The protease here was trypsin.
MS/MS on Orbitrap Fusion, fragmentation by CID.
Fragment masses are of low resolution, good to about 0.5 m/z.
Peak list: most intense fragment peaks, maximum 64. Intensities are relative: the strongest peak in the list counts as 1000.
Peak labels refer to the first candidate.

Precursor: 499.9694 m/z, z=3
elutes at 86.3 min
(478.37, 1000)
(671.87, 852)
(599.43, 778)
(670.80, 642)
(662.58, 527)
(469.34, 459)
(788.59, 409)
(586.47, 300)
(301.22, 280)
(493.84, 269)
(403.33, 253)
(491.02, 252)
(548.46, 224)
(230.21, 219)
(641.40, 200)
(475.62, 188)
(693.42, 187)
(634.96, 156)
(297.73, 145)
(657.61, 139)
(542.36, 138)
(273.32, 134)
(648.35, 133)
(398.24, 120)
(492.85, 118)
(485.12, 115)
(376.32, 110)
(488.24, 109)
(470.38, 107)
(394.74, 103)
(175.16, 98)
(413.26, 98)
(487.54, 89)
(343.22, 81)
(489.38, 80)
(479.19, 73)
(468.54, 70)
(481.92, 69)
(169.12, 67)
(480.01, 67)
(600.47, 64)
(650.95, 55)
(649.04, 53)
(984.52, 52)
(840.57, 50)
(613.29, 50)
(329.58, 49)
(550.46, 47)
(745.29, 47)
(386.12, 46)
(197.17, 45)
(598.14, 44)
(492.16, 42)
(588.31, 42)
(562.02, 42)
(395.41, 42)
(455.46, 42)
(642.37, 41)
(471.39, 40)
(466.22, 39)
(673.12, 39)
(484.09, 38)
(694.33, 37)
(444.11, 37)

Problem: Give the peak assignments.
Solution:
| m/z | ion |
|---|---|
| 175.16 | y1 +R |
| 599.43 | y10(2+) |
| 301.22 | b1 +(tmt)-A |
| 398.24 | b2 +P |
| 693.42 | b5 +VPV |
| 840.57 | b6 +F |
| 548.46 | b8(2+) +VR |
| 662.58 | b10(2+) +PM |
| 386.12 | y3-17 |
| 273.32 | a1 |
| 469.34 | a3 |
| 403.33 | y3 or y6(2+) |
| 542.36 | y4-17 or y9-17(2+) |
| 694.33 | b5 iso1 |

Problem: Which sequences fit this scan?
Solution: (tmt)-APVPVFVRPMR
P(correct): 99%

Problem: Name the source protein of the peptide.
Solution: Protein kinase domain-containing protein (PAPYR_9454, A0ABQ8U8A8), residues 987 to 997.

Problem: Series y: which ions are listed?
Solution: y1 and y10.

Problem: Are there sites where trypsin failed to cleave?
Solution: There are none.

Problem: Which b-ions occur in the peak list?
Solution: b1, b2, b5, b6, b8 and b10.